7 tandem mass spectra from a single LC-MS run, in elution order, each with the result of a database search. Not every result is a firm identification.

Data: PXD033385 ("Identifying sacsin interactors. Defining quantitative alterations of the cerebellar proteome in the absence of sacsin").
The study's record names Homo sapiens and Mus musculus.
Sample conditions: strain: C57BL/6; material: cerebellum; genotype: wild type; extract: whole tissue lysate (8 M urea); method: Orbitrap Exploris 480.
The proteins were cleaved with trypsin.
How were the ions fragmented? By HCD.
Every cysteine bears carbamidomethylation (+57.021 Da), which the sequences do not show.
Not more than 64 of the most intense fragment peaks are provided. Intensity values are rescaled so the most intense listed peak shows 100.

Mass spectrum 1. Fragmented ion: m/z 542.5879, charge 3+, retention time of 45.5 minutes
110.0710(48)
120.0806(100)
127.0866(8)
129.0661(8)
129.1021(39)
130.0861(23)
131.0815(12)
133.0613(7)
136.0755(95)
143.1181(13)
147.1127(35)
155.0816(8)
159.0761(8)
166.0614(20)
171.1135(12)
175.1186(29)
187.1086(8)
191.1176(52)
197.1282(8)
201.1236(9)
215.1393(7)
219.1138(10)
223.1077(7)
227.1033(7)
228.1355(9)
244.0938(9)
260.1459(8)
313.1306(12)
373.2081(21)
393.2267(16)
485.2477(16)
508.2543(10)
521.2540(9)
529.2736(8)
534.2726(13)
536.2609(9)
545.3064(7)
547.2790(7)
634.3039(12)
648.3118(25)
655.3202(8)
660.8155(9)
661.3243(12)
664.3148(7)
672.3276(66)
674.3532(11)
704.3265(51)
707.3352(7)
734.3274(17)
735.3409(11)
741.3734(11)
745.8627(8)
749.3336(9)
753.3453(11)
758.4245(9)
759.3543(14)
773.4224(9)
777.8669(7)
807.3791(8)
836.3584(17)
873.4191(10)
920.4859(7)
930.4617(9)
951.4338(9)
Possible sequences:
1. AFSYRQM[+15.9949]AFDFAR (almost certain, 99%)
Error: -2.3 ppm
Bond coverage: 7 of 12
Ions assigned:
110.0710(48) (?)
120.0806(100) (Imm-F)
127.0866(8) (?)
129.0661(8) (?)
129.1021(39) (?)
130.0861(23) (?)
131.0815(12) (?)
133.0613(7) (?)
136.0755(95) (Imm-Y)
143.1181(13) (?)
147.1127(35) (?)
155.0816(8) (?)
159.0761(8) (?)
166.0614(20) (?)
171.1135(12) (?)
175.1186(29) (y1)
187.1086(8) (?)
191.1176(52) (a2)
197.1282(8) (?)
201.1236(9) (?)
215.1393(7) (?)
219.1138(10) (b2)
223.1077(7) (?)
227.1033(7) (?)
228.1355(9) (?)
244.0938(9) (?)
260.1459(8) (?)
313.1306(12) (?)
373.2081(21) (?)
393.2267(16) (y3)
485.2477(16) (?)
508.2543(10) (y4)
521.2540(9) (?)
529.2736(8) (?)
534.2726(13) (?)
536.2609(9) (?)
545.3064(7) (?)
547.2790(7) (?)
634.3039(12) (?)
648.3118(25) (?)
655.3202(8) (y5)
660.8155(9) (y10^2)
661.3243(12) (?)
664.3148(7) (?)
672.3276(66) (y11-CH4SO^2)
674.3532(11) (?)
704.3265(51) (y11^2)
707.3352(7) (?)
734.3274(17) (?)
735.3409(11) (?)
741.3734(11) (?)
745.8627(8) (y12-CH4SO^2)
749.3336(9) (?)
753.3453(11) (?)
758.4245(9) (?)
759.3543(14) (?)
773.4224(9) (?)
777.8669(7) (y12^2)
807.3791(8) (?)
836.3584(17) (?)
873.4191(10) (?)
920.4859(7) (?)
930.4617(9) (?)
951.4338(9) (?)

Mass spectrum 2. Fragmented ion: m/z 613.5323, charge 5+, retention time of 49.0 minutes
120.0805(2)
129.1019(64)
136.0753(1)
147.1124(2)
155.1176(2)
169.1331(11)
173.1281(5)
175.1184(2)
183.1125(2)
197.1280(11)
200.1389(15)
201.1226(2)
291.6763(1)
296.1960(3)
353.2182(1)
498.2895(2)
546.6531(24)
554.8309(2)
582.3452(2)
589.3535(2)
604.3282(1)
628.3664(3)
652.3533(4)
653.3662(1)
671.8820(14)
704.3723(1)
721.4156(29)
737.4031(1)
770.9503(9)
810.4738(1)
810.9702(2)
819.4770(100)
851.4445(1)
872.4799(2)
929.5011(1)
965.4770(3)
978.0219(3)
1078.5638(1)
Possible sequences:
1. TVATPLNQVANPNSAIFGGARPREEVVQK (about even, 60%)
2. other (about even, 40%)
Ions assigned:
120.0805(2) (Imm-F)
129.1019(64) (y1-H2O)
136.0753(1) (?)
147.1124(2) (y1)
155.1176(2) (?)
169.1331(11) (?)
173.1281(5) (a2)
175.1184(2) (?)
183.1125(2) (b2-H2O)
197.1280(11) (?)
200.1389(15) (?)
201.1226(2) (b2)
291.6763(1) (?)
296.1960(3) (?)
353.2182(1) (?)
498.2895(2) (?)
546.6531(24) (?)
554.8309(2) (?)
582.3452(2) (?)
589.3535(2) (?)
604.3282(1) (?)
628.3664(3) (?)
652.3533(4) (y18^3)
653.3662(1) (?)
671.8820(14) (?)
704.3723(1) (?)
721.4156(29) (?)
737.4031(1) (?)
770.9503(9) (?)
810.4738(1) (?)
810.9702(2) (?)
819.4770(100) (?)
851.4445(1) (?)
872.4799(2) (y16^2)
929.5011(1) (y17^2)
965.4770(3) (?)
978.0219(3) (y18^2)
1078.5638(1) (?)

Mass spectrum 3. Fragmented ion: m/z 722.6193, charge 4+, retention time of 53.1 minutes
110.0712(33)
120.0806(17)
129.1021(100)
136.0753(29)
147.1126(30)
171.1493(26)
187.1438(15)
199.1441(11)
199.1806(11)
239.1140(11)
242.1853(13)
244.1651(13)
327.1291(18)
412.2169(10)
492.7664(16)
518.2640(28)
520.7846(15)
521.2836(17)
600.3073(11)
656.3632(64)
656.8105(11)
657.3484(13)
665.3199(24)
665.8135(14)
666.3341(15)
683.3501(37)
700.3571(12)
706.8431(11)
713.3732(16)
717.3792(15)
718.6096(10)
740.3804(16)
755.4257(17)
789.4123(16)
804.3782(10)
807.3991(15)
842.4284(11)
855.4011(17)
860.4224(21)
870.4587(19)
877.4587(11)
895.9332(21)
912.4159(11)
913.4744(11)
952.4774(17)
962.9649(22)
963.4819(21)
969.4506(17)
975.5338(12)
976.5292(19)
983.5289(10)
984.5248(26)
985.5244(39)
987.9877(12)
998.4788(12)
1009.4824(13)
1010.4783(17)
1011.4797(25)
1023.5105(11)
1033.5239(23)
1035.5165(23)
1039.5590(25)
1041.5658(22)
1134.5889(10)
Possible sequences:
1. SRVQELEAALATARQEHSELTEQYK (highly likely, 90%)
Error: +0.3 ppm
Bond coverage: 8 of 24
From protein: Calcium-binding and coiled-coil domain-containing protein 1 (Calcoco1, Q8CGU1)
Location: 179-203
Ions assigned:
110.0712(33) (Imm-H)
120.0806(17) (?)
129.1021(100) (y1-H2O)
136.0753(29) (Imm-Y)
147.1126(30) (y1)
171.1493(26) (?)
187.1438(15) (?)
199.1441(11) (?)
199.1806(11) (?)
239.1140(11) (?)
242.1853(13) (?)
244.1651(13) (?)
327.1291(18) (?)
412.2169(10) (?)
492.7664(16) (b9^2)
518.2640(28) (?)
520.7846(15) (?)
521.2836(17) (?)
600.3073(11) (b5)
656.3632(64) (?)
656.8105(11) (?)
657.3484(13) (?)
665.3199(24) (?)
665.8135(14) (?)
666.3341(15) (?)
683.3501(37) (?)
700.3571(12) (?)
706.8431(11) (?)
713.3732(16) (?)
717.3792(15) (?)
718.6096(10) (?)
740.3804(16) (?)
755.4257(17) (?)
789.4123(16) (?)
804.3782(10) (?)
807.3991(15) (?)
842.4284(11) (b7)
855.4011(17) (?)
860.4224(21) (y14^2)
870.4587(19) (?)
877.4587(11) (b16^2)
895.9332(21) (y15^2)
912.4159(11) (?)
913.4744(11) (b8)
952.4774(17) (y16^2)
962.9649(22) (?)
963.4819(21) (?)
969.4506(17) (?)
975.5338(12) (?)
976.5292(19) (?)
983.5289(10) (?)
984.5248(26) (b9)
985.5244(39) (?)
987.9877(12) (y17^2)
998.4788(12) (?)
1009.4824(13) (?)
1010.4783(17) (?)
1011.4797(25) (?)
1023.5105(11) (y18^2)
1033.5239(23) (?)
1035.5165(23) (?)
1039.5590(25) (?)
1041.5658(22) (?)
1134.5889(10) (?)

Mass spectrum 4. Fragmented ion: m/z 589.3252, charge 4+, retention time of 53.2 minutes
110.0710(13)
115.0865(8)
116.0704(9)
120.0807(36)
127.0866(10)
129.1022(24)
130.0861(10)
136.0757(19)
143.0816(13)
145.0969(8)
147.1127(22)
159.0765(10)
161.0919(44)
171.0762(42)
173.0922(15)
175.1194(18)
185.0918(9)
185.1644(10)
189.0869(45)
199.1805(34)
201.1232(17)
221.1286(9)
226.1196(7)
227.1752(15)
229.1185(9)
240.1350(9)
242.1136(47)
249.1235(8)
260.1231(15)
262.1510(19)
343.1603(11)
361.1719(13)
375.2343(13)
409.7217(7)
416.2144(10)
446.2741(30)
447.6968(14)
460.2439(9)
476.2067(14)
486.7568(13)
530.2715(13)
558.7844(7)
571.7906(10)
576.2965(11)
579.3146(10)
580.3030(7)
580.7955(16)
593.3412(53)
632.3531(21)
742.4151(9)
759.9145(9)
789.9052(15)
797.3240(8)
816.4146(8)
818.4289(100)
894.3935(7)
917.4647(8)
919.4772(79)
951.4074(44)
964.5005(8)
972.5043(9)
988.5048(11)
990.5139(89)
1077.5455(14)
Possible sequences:
1. GSLPPAALEPQTTVIHNPVDGIK (about even, 60%)
2. other (about even, 40%)
Ions assigned:
110.0710(13) (Imm-H)
115.0865(8) (?)
116.0704(9) (?)
120.0807(36) (?)
127.0866(10) (?)
129.1022(24) (y1-H2O)
130.0861(10) (y1-NH3)
136.0757(19) (?)
143.0816(13) (?)
145.0969(8) (?)
147.1127(22) (y1)
159.0765(10) (?)
161.0919(44) (?)
171.0762(42) (?)
173.0922(15) (?)
175.1194(18) (?)
185.0918(9) (?)
185.1644(10) (?)
189.0869(45) (?)
199.1805(34) (?)
201.1232(17) (?)
221.1286(9) (?)
226.1196(7) (?)
227.1752(15) (?)
229.1185(9) (?)
240.1350(9) (b3-H2O)
242.1136(47) (?)
249.1235(8) (?)
260.1231(15) (?)
262.1510(19) (?)
343.1603(11) (?)
361.1719(13) (?)
375.2343(13) (?)
409.7217(7) (?)
416.2144(10) (?)
446.2741(30) (?)
447.6968(14) (?)
460.2439(9) (?)
476.2067(14) (?)
486.7568(13) (?)
530.2715(13) (?)
558.7844(7) (?)
571.7906(10) (?)
576.2965(11) (?)
579.3146(10) (?)
580.3030(7) (?)
580.7955(16) (?)
593.3412(53) (?)
632.3531(21) (?)
742.4151(9) (y7)
759.9145(9) (y14^2)
789.9052(15) (?)
797.3240(8) (?)
816.4146(8) (?)
818.4289(100) (b9-H2O)
894.3935(7) (?)
917.4647(8) (?)
919.4772(79) (?)
951.4074(44) (?)
964.5005(8) (?)
972.5043(9) (?)
988.5048(11) (?)
990.5139(89) (?)
1077.5455(14) (?)

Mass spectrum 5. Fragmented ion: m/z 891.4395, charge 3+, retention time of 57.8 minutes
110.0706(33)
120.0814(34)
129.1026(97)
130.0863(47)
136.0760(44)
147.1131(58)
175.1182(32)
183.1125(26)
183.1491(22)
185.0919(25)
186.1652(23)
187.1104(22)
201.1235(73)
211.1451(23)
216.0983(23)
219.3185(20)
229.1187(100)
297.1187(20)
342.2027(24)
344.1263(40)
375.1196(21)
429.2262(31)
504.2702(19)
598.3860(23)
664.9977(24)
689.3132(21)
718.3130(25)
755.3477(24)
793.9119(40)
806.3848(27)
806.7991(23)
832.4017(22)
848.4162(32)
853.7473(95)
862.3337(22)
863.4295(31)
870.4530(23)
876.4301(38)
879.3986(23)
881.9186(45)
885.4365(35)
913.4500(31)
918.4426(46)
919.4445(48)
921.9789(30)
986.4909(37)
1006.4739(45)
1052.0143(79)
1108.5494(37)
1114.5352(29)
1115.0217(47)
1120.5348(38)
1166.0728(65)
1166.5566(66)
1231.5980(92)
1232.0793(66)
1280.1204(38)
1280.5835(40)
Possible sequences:
1. IPMDIMEQQPFLSDNKPLDRER (highly likely, 90%)
Error: -4.9 ppm
Bond coverage: 9 of 21
From protein: Electrogenic sodium bicarbonate cotransporter 1 (Slc4a4, O88343)
Location: 1047-1068
Ions assigned:
110.0706(33) (?)
120.0814(34) (Imm-F)
129.1026(97) (?)
130.0863(47) (?)
136.0760(44) (?)
147.1131(58) (?)
175.1182(32) (y1)
183.1125(26) (?)
183.1491(22) (a2)
185.0919(25) (?)
186.1652(23) (?)
187.1104(22) (?)
201.1235(73) (?)
211.1451(23) (b2)
216.0983(23) (?)
219.3185(20) (?)
229.1187(100) (?)
297.1187(20) (?)
342.2027(24) (?)
344.1263(40) (internal PMD)
375.1196(21) (?)
429.2262(31) (?)
504.2702(19) (?)
598.3860(23) (?)
664.9977(24) (?)
689.3132(21) (?)
718.3130(25) (?)
755.3477(24) (?)
793.9119(40) (y13^2)
806.3848(27) (?)
806.7991(23) (?)
832.4017(22) (?)
848.4162(32) (?)
853.7473(95) (y21^3)
862.3337(22) (?)
863.4295(31) (?)
870.4530(23) (?)
876.4301(38) (?)
879.3986(23) (?)
881.9186(45) (?)
885.4365(35) (parent-H2O^3)
913.4500(31) (y15-NH3^2)
918.4426(46) (?)
919.4445(48) (?)
921.9789(30) (y15^2)
986.4909(37) (y16^2)
1006.4739(45) (?)
1052.0143(79) (y17^2)
1108.5494(37) (y18^2)
1114.5352(29) (?)
1115.0217(47) (?)
1120.5348(38) (?)
1166.0728(65) (y19^2)
1166.5566(66) (?)
1231.5980(92) (y20^2)
1232.0793(66) (?)
1280.1204(38) (y21^2)
1280.5835(40) (?)

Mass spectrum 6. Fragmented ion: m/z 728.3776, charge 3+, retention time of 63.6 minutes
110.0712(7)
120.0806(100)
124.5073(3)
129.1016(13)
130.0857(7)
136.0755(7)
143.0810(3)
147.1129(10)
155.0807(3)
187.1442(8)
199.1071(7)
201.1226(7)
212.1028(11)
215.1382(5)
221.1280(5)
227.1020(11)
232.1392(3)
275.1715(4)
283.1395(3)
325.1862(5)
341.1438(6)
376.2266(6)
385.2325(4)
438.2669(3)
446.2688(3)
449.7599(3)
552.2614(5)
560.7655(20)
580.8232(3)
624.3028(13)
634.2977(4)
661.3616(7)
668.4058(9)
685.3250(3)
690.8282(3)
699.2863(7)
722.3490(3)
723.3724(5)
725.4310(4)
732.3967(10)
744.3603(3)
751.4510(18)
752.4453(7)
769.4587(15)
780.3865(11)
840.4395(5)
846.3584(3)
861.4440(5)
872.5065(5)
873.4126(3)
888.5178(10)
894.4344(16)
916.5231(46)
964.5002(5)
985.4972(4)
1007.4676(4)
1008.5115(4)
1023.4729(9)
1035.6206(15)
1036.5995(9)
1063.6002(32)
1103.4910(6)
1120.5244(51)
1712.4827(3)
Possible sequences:
1. ERIAVVTFFPENGVSDFQK (almost certain, 99%)
Error: +2.3 ppm
Bond coverage: 11 of 18
From protein: Threonine synthase-like 1 (Thnsl1, Q8BH55)
Location: 399-417
Ions assigned:
110.0712(7) (?)
120.0806(100) (Imm-F)
124.5073(3) (?)
129.1016(13) (y1-H2O)
130.0857(7) (y1-NH3)
136.0755(7) (?)
143.0810(3) (?)
147.1129(10) (y1)
155.0807(3) (?)
187.1442(8) (?)
199.1071(7) (internal PE-CO)
201.1226(7) (internal VT)
212.1028(11) (?)
215.1382(5) (?)
221.1280(5) (?)
227.1020(11) (internal PE)
232.1392(3) (?)
275.1715(4) (y2)
283.1395(3) (?)
325.1862(5) (?)
341.1438(6) (internal PEN)
376.2266(6) (b7-H2O^2)
385.2325(4) (b7^2)
438.2669(3) (?)
446.2688(3) (?)
449.7599(3) (b8-H2O^2)
552.2614(5) (y10-NH3^2)
560.7655(20) (y10^2)
580.8232(3) (b10^2)
624.3028(13) (y5)
634.2977(4) (y11^2)
661.3616(7) (?)
668.4058(9) (b6)
685.3250(3) (?)
690.8282(3) (?)
699.2863(7) (?)
722.3490(3) (?)
723.3724(5) (y6)
725.4310(4) (?)
732.3967(10) (?)
744.3603(3) (?)
751.4510(18) (b7-H2O)
752.4453(7) (?)
769.4587(15) (b7)
780.3865(11) (y7)
840.4395(5) (?)
846.3584(3) (?)
861.4440(5) (?)
872.5065(5) (?)
873.4126(3) (?)
888.5178(10) (?)
894.4344(16) (y8)
916.5231(46) (b8)
964.5002(5) (?)
985.4972(4) (?)
1007.4676(4) (?)
1008.5115(4) (?)
1023.4729(9) (y9)
1035.6206(15) (?)
1036.5995(9) (?)
1063.6002(32) (b9)
1103.4910(6) (y10-NH3)
1120.5244(51) (y10)
1712.4827(3) (?)

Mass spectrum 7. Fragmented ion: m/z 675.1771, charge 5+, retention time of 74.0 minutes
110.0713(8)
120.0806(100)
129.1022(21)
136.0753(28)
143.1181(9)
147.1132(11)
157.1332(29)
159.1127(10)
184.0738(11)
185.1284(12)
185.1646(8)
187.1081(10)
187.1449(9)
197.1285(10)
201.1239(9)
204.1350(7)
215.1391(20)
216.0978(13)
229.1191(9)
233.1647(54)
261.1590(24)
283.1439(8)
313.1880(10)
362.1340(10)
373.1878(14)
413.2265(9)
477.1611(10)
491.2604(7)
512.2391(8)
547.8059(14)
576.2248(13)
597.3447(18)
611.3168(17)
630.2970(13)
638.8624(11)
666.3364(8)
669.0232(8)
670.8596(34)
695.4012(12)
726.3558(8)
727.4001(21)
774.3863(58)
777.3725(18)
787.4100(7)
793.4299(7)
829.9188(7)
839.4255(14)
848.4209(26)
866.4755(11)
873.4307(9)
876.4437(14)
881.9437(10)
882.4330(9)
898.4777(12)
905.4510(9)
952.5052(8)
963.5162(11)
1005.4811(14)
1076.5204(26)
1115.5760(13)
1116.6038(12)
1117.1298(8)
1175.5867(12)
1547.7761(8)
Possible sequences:
1. AIQFYLEFKPLLLNDLLM[+15.9949]VLSPRLDHTR (highly likely, 90%)
Error: +0.5 ppm
Bond coverage: 9 of 27
Ions assigned:
110.0713(8) (Imm-H)
120.0806(100) (Imm-F)
129.1022(21) (?)
136.0753(28) (Imm-Y)
143.1181(9) (?)
147.1132(11) (?)
157.1332(29) (a2)
159.1127(10) (?)
184.0738(11) (?)
185.1284(12) (b2)
185.1646(8) (?)
187.1081(10) (?)
187.1449(9) (?)
197.1285(10) (?)
201.1239(9) (?)
204.1350(7) (?)
215.1391(20) (?)
216.0978(13) (?)
229.1191(9) (?)
233.1647(54) (?)
261.1590(24) (?)
283.1439(8) (?)
313.1880(10) (b3)
362.1340(10) (?)
373.1878(14) (?)
413.2265(9) (y3)
477.1611(10) (?)
491.2604(7) (y8^2)
512.2391(8) (?)
547.8059(14) (y9^2)
576.2248(13) (?)
597.3447(18) (y10^2)
611.3168(17) (?)
630.2970(13) (?)
638.8624(11) (y11-CH4SO^2)
666.3364(8) (?)
669.0232(8) (?)
670.8596(34) (y11^2)
695.4012(12) (y12-CH4SO^2)
726.3558(8) (?)
727.4001(21) (y12^2)
774.3863(58) (?)
777.3725(18) (?)
787.4100(7) (?)
793.4299(7) (?)
829.9188(7) (?)
839.4255(14) (?)
848.4209(26) (b7-NH3)
866.4755(11) (y15-CH4SO^2)
873.4307(9) (?)
876.4437(14) (?)
881.9437(10) (?)
882.4330(9) (?)
898.4777(12) (y15^2)
905.4510(9) (?)
952.5052(8) (?)
963.5162(11) (y8-H2O)
1005.4811(14) (?)
1076.5204(26) (?)
1115.5760(13) (?)
1116.6038(12) (?)
1117.1298(8) (?)
1175.5867(12) (?)
1547.7761(8) (?)
Apparently also in the isolation window: FLSQPFQVAEVFTGHMGK (3+, m/z 675.01): 147.1132 -> y1, 204.1350 -> y2, 261.1590 -> b2, 777.3725 -> y7, 876.4437 -> y8, 1005.4811 -> y9, 1076.5204 -> y10, 1175.5867 -> y11, 1547.7761 -> y14